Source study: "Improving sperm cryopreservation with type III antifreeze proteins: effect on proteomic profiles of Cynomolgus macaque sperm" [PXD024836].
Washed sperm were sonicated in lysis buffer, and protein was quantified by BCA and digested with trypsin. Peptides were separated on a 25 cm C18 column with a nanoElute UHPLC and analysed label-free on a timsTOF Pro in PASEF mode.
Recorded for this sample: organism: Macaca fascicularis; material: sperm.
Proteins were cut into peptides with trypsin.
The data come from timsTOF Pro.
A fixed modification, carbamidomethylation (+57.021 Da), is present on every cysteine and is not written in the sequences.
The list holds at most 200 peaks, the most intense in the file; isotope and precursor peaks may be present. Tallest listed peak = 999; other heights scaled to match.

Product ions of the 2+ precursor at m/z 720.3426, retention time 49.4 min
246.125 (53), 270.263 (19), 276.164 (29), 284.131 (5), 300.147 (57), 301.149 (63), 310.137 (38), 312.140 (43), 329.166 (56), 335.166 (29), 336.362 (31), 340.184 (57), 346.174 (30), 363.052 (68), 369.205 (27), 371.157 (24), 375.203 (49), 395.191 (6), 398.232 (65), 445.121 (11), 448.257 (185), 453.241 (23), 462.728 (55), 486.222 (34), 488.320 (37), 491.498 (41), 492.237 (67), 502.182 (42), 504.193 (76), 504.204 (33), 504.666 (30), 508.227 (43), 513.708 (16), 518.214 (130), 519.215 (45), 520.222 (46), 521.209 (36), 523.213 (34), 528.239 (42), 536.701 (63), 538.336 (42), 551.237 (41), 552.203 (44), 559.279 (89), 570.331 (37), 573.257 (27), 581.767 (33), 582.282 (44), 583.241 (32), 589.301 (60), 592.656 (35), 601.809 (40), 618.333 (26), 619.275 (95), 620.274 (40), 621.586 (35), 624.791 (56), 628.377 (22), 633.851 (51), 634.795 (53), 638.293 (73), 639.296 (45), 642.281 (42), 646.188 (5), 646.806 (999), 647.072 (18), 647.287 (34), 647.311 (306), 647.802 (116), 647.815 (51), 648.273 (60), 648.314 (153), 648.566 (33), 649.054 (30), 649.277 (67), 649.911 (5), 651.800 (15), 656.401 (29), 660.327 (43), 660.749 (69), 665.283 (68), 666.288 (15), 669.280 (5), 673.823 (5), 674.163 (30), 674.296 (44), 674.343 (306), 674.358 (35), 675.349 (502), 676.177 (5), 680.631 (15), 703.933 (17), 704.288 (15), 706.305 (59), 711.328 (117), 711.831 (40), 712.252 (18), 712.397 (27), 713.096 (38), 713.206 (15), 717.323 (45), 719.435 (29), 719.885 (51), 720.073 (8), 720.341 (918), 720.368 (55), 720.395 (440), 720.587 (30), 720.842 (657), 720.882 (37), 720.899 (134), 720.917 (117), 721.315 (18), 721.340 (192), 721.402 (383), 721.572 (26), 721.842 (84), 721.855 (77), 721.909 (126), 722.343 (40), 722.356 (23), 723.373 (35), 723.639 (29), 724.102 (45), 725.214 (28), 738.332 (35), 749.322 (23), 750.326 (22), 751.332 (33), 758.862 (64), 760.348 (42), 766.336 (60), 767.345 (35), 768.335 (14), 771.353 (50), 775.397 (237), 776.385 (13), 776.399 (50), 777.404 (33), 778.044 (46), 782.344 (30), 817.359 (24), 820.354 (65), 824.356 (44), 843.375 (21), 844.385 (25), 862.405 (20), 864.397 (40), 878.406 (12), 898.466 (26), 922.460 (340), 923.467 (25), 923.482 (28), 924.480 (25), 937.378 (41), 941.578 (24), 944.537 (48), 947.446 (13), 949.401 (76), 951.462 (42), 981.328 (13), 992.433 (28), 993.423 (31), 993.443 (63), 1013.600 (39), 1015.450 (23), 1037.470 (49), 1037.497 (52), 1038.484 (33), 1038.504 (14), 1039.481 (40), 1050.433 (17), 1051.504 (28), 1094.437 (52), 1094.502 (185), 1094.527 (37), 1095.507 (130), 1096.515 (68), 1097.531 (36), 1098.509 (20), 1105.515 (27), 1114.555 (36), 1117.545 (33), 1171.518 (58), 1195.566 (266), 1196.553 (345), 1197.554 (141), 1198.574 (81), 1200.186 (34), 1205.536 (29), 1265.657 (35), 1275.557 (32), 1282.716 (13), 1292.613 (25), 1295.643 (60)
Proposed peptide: FPTGDFTPEIGMK
Conf.: 99%
Modifications: none
Formula: C66H98N14O20S
Calculated monoisotopic mass: 1438.6803 Da
Share of listed intensity explained: 33%
Bonds covered: 9 of 12
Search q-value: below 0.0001
Peptide ends: one end was not made by the enzyme
Identified fragments: 329.17 y6-17^2, 340.18 int(PEI), 346.17 b3, 371.16 int(PTGD), 448.26 y4, 518.21 b5, 519.22 b5 iso1, 559.28 y5-18, 638.29 y12-17^2, 646.81 y12^2, 647.29 b6-18, 647.31 y12^2 iso1, 647.82 y12^2 iso2, 665.28 b6, 666.29 b6 iso1, 674.36 y6, 711.33 p-18^2, 711.83 p-18^2 iso1, 720.34 p^2, 766.34 b7, 767.35 b7 iso1, 775.40 y7, 776.40 y7 iso1, 777.40 y7 iso2, 922.46 y8, 923.47 y8 iso1, 992.43 b9, 1037.50 y9, 1038.50 y9 iso1, 1094.53 y10, 1105.52 b10, 1195.57 y11, 1275.56 b12-18, 1292.61 y12